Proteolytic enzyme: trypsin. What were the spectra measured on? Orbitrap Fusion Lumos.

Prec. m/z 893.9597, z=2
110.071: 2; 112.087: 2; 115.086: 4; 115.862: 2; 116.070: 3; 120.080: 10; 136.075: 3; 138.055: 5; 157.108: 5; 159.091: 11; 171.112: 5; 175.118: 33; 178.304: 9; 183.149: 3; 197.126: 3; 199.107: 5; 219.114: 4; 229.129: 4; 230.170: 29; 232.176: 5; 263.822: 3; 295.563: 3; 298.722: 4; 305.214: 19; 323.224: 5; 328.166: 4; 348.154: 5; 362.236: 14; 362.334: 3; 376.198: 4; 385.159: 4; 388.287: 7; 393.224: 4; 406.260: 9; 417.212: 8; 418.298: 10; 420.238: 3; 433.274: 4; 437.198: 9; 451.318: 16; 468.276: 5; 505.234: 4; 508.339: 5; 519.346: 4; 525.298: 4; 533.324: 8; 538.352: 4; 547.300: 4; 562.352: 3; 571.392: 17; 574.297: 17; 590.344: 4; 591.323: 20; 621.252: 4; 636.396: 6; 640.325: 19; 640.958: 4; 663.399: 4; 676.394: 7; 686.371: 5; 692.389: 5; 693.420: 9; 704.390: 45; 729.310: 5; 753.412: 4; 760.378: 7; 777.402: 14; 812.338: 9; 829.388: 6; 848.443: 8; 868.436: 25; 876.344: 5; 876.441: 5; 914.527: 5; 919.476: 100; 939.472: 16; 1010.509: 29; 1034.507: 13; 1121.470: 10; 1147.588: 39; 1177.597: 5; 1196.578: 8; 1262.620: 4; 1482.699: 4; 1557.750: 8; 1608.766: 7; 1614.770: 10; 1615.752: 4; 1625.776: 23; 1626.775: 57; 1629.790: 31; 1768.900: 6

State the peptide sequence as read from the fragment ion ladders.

The precursor m/z of 893.9597 at charge 2+ translates to a neutral mass of 1785.905 Da.

y ions: C-terminus first, starting mass water plus a proton (19.018):
y1 175.118: +156.100 = R
y3 393.224: +218.106 = a mass that would fit A + F
y5 591.323: +198.099 = a mass that would fit P + T
y6 777.402: +186.079 = W
y7 848.443: +71.041 = A
y8 919.476: +71.033 = A
y9 1034.507: +115.031 = D
y10 1147.588: +113.081 = L/I
y11 1262.620: +115.032 = D
The gap from the last y ion to the whole peptide (MH+) is 524.29, which corresponds to a mass that would fit G + Y, after taking off the terminal +304.21

b series | from N-terminus | start H+ (1.007):
b1 362.236: +361.229 = G with the terminal +304.21
b2 525.298: +163.062 = Y
b3 640.325: +115.027 = D
b4 753.412: +113.087 = L/I
b5 868.436: +115.024 = D
b6 939.472: +71.036 = A
b7 1010.509: +71.037 = A
b8 1196.578: +186.069 = W

Partial sequence: [+304.2071]-GYDLDAAW(198.099 Da)(218.106 Da)R. Mass does not tell L from I, so L stands for either.

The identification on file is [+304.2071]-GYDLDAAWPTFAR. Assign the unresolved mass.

PT weighs 198.100, for the gap of 198.099.
FA weighs 218.106, for the gap of 218.106.
Calculated mass 1785.901 Da; observed 1785.905 Da.

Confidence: very strong
Ion assignments: y1 (175.118) | y3 (393.224) | y5 (591.323) | y6 (777.402) | y7 (848.443) | y8 (919.476) | y9 (1034.507) | y10 (1147.588) | y10²⁺ (574.297) | y11 (1262.620) | b1 (362.236) | b2 (525.298) | b3 (640.325) | b4 (753.412) | b5 (868.436) | b6 (939.472) | b7 (1010.509) | b8 (1196.578) | y1-H2O (157.108) | y2-NH3 (229.129) | y3-NH3 (376.198) | y6-NH3 (760.378) | internal-PT-CO (171.112) | internal-PT (199.107) | internal-FA (219.114) | internal-PTFA (417.212) | imm(R-NH3) (112.087) | imm(F) (120.080) | imm(Y) (136.075) | imm(W) (159.091) | whole tag (305.214)